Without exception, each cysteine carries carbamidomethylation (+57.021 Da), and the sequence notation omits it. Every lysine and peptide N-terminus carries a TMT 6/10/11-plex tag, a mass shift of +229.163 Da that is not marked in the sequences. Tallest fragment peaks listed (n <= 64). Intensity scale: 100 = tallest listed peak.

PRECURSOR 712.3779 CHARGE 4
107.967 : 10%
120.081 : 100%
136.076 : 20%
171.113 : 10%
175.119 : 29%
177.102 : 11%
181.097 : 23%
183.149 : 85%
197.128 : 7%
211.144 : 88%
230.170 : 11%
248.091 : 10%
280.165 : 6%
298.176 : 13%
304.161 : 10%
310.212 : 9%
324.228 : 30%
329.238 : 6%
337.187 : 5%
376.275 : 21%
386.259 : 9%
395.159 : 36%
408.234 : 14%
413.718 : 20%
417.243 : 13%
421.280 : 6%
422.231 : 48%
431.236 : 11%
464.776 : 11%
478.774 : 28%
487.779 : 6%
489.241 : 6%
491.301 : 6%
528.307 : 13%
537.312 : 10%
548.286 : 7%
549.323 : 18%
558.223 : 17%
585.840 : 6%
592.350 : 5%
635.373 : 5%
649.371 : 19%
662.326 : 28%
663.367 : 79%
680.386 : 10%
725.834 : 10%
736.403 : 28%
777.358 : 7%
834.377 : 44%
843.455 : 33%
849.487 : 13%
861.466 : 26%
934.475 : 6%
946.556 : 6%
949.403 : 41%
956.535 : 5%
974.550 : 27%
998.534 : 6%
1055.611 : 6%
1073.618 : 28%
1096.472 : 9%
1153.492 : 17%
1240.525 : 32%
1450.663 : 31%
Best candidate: VGYNPTIVPILPISGFN[Deamidated]GDNMLER (near certain, 99%)
Formula: C126[13C]4H205N30[15N]O38S
Intensity explained: 69%
Backbone bonds with an ion: 19 of 23
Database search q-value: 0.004
Source protein: Elongation factor 1-alpha (A0A2D1N515)
Position in protein: 181-204
Measured neutral mass: 2845.482 Da
What each peak is: imm F (120.081), int PI (211.144), int PI-CO (183.149), b4 (663.367), y7 (834.377), y8 (949.403), b6-H2O (843.455), y11 (1240.525), y13 (1450.663), int PIL (324.228), y1 (175.119), y5 (662.326), b8 (1073.618), b7 (974.550), b6 (861.466), imm Y (136.076), b3 (549.323), y10 (1153.492), y3 (417.243), int PIS (298.176), whole tag (230.170), y2 (304.161), y13++ (725.834), b2 (386.259), y9 (1096.472), int IVP (310.212), y6 (777.358), int VP (197.128), y4 (548.286), a7 (946.556), int PIS-H2O (280.165), b8-H2O (1055.611), int PILP (421.280), b1 (329.238), b7-H2O (956.535), a4 (635.373)

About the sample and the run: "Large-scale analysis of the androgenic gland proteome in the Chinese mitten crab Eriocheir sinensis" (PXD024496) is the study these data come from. Sampled organism(s): Eriocheir sinensis. Experimental condition: material: androgenic gland. Digestion was done with trypsin. Precursors were fragmented using HCD; instrument: Q Exactive HF.